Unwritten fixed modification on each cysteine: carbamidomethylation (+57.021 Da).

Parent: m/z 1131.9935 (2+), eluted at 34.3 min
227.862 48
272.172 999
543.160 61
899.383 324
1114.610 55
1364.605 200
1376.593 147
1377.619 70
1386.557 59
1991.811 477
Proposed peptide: (+42.01)-AEGAAGREDPAPPDAAGGEDDPR, 60%
Measured neutral mass: 2261.972 Da
Fragment annotation: 272.172 is y2; 899.383 is b9; 1364.605 is y14; 1376.593 is b14; 1991.811 is b21

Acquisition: In terms of species, the sample is from Homo sapiens. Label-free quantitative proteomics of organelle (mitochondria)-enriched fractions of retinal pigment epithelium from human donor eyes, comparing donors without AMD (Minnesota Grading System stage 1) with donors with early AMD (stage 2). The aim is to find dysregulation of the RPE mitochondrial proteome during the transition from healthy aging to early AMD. Sample conditions: material: retinal pigment epithelium, organelle-enriched fraction; clinical group: early AMD (Minnesota Grading System stage 2). Digest: trypsin. For these measurements the instrument was Orbitrap Fusion Lumos.